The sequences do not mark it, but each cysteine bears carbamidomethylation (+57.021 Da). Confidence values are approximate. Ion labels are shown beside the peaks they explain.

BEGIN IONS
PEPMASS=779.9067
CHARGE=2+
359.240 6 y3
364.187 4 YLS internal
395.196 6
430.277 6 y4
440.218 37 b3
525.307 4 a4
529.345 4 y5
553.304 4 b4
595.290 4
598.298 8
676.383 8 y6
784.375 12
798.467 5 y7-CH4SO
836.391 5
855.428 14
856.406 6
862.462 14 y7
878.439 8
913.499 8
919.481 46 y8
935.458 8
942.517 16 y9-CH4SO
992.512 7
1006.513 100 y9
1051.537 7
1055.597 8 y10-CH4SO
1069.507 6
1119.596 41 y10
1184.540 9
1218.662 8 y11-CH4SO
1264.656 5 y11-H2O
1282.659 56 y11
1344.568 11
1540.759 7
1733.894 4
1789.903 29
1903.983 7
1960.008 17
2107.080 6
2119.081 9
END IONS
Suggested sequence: YLYLSGWM(ox)VAALR
Assignment confidence: 99%
Next best: none
Modifications: oxidation on M8
Formula: C74H111N17O18S
Explained intensity: 65%
Bonds covered: 9 of 12
Measured neutral mass: 1557.799 Da
Residues whose order the peaks leave open: Y1-L2, A11-R13

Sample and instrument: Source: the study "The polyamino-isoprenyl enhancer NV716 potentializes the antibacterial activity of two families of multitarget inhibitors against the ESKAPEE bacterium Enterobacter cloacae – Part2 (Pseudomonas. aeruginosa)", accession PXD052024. organism=Pseudomonas aeruginosa BWHPSA046. Experimental condition: strain: PAO1; material: total cell lysate; extract: streptavidin enrichment of desthiobiotin-clicked proteins. Enzymatic digestion was performed using trypsin. The spectra were recorded on Q Exactive Plus. Fragment m/z values are singly charged equivalents where a charge could be assigned, and as recorded otherwise.